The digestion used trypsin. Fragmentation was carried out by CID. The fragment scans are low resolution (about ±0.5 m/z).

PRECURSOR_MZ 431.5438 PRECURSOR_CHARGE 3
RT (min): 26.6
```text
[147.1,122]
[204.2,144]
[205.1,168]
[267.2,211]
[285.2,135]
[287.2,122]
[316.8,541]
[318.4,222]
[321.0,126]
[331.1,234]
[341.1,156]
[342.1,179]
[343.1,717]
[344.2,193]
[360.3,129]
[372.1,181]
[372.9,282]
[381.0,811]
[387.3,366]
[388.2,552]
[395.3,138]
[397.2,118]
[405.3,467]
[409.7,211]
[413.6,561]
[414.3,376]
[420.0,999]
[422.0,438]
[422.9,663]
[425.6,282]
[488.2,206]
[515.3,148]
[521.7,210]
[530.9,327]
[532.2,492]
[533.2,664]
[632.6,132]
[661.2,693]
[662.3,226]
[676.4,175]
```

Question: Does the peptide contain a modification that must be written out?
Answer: The answer is no.

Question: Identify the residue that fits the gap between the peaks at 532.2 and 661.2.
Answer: Difference 129.0, in line with glutamate (E) (residue mass 129.0).

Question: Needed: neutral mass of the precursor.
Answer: Computed: 1291.610 Da. Method: (m/z − 1.00728) × 3.

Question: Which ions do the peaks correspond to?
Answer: y1 147.1 | y3 318.4 | y4 405.3 | y5 533.2 | y6++ 316.8 | y10++ 530.9 | b5 532.2 | b6 661.2 | b6++ 331.1 | b9++ 488.2 | a2 205.1 | b7++ or y7++ 381.0 | p-H2O+++ 425.6 | b6 13C 662.3

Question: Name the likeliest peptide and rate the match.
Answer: TMEAVEVQSGNK
Reliability: 99%

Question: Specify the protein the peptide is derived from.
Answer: Aspartate--tRNA ligase (aspS, A0A1M6BWM7, Butyrivibrio fibrisolvens), residues 337 to 348.

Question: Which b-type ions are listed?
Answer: b5, b6 and b9.

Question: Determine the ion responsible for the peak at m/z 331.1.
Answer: m/z 331.1 = b6++; the first 6 residues (TMEAVE), charge 2+.